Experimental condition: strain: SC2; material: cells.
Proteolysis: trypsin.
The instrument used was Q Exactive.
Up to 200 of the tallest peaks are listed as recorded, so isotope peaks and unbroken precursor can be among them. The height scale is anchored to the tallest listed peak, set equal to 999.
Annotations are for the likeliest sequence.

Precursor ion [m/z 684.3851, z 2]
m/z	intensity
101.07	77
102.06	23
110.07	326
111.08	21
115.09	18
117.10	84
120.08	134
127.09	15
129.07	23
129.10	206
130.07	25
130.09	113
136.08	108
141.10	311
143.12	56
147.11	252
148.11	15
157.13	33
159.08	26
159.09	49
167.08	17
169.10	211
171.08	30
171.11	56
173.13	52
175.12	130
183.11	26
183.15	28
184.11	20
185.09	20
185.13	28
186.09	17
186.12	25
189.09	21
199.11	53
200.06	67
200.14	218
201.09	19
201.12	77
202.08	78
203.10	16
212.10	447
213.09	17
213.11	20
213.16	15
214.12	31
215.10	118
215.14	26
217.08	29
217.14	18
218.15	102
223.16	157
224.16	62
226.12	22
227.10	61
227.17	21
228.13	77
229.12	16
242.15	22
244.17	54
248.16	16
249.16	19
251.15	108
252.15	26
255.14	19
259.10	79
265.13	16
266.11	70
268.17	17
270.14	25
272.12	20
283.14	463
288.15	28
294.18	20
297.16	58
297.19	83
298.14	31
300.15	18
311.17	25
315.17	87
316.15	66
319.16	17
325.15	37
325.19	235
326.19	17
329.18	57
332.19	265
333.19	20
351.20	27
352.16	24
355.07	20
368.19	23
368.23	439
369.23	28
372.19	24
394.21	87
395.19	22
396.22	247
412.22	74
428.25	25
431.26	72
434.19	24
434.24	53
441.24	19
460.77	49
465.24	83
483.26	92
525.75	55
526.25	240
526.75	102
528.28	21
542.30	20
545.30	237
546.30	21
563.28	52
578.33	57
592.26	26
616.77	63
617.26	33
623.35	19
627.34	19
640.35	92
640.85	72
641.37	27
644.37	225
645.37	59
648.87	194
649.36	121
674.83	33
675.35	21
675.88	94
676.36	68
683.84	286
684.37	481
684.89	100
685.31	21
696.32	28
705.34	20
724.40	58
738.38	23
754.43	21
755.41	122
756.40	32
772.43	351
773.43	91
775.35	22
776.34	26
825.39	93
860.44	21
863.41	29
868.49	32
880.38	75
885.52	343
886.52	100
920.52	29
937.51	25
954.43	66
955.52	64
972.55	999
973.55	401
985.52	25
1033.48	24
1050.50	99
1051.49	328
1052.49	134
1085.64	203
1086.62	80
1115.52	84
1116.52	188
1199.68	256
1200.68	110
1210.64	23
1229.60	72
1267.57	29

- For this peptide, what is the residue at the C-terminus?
  Lysine, written K.

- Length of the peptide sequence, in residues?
  The peptide has 13 residues.

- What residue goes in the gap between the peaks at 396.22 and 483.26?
  The gap is 87.04, which matches serine (S), residue mass 87.03.

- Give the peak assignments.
  y1 +K	147.11
y2 +A	218.15
y3 +N	332.19
y4 +V	431.26
y5 +N	545.30
y6 +V	644.37
y7 +Q	772.43
y8 +I	885.52
y9 +S	972.55
y10 +I	1085.64
y11 +N	1199.68
y12++ +P	648.87
b2 +AP	169.10
b3 +N	283.14
b4 +I	396.22
b5 +S	483.26
b7 +IQ	724.40
b9 +VN	937.51
y1-H2O	129.10
y1-NH3	130.09
y2-H2O	200.14
y2-NH3	201.12
y3-NH3	315.17
y5-NH3	528.28
y6-NH3	627.34
y7-NH3	755.41
y8-NH3	868.49
y9-NH3	955.52
y12-NH3++	640.35
b3-H2O	265.13
b3-NH3	266.11
b5-H2O	465.24
b6-H2O	578.33
a2	141.10
a3	255.14
a4	368.23
internal PN-CO	184.11
internal NA	186.09
internal VN-CO	186.12
internal PN	212.10
internal VN	214.12
internal NI	228.13
internal IQ	242.15
internal SIQ-H2O	311.17
internal PNI	325.19
internal SIQ	329.18
internal PNIS	412.22
internal NISI	428.25
internal QVNV	441.24
immonium Q	101.07
y1 iso1	148.11
internal PN iso1	213.11
internal PNI iso1	326.19
y12-NH3++ iso1	640.85
y6 iso1	645.37
y12++ iso1	649.36
y7 iso1	773.43
y8 iso1	886.52
y9 iso1	973.55
y11 iso1	1200.68

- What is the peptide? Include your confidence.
  #1 APNISIQVNVNAK, probability 0.99

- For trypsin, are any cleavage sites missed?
  Zero.

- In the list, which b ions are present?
  b2, b3, b4, b5, b7 and b9.

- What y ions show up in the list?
  y1, y2, y3, y4, y5, y6, y7, y8, y9, y10, y11 and y12.

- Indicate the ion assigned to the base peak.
  m/z: 972.55 | Ion: y9 | Description: the last 9 residues (SIQVNVNAK), charge 1+